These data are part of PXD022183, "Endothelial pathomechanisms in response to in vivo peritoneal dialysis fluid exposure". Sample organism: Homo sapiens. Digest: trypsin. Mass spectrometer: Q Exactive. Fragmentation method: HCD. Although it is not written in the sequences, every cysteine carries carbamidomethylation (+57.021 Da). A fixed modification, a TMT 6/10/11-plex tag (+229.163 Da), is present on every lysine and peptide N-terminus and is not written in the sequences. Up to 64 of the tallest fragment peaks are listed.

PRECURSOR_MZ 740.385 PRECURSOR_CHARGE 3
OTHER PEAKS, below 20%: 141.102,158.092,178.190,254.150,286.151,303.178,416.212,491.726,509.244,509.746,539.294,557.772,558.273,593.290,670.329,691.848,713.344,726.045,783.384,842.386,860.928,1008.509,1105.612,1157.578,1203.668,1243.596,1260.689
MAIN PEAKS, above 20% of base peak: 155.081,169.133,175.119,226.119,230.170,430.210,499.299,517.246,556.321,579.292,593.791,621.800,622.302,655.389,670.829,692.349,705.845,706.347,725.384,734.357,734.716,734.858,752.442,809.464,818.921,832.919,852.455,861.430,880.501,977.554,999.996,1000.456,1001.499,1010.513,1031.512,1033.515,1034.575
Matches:
1. S[+27.9949]GDRGETGPAGPAGPVGPVGAR, very likely, 85%
Modifications: formylation on S1 | Molecular formula: C90[13C]4H152N29[15N]O32 | Monoisotopic mass: 2218.1293 Da | Backbone bonds with an ion: 14 of 21 | Source protein: Collagen alpha-1(I) chain (COL1A1, P02452) | Position in protein: 1063-1084 | Neutral mass: 2218.133 Da | Order not fixed by the main ion series: S1-D3, R4-E6, T7-G8, P18-V19, G20-A21
What each peak is: 155.08 is int. GP, 158.09 is y(1)-NH3, 175.12 is y(1), 226.12 is int. GPA, 230.17 is cleaved tag, 254.15 is int. GPV, 286.15 is y(3)-NH3, 303.18 is y(3), 430.21 is b(6)^2, 499.30 is y(5), 509.24 is b(8)^2, 509.75 is b(8)^2 iso1, 517.25 is b(3), 539.29 is y(6)-NH3, 556.32 is y(6), 557.77 is b(9)^2, 558.27 is b(9)^2 iso1, 593.29 is b(10)^2, 593.79 is b(10)^2 iso1, 621.80 is b(11)^2, 622.30 is b(11)^2 iso1, 655.39 is y(7), 670.33 is b(12)^2, 670.83 is b(12)^2 iso1, 705.85 is b(13)^2, 706.35 is b(13)^2 iso1, 713.34 is b(5)-NH3, 734.36 is b(14)^2, 734.72 is precursor-NH3^3, 734.86 is b(14)^2 iso1, 752.44 is y(8), 809.46 is y(9), 842.39 is b(6)-NH3, 860.93 is b(17)^2, 880.50 is y(10), 977.55 is y(11), 1000.46 is b(8)-NH3, 1034.58 is y(12), 1105.61 is y(13)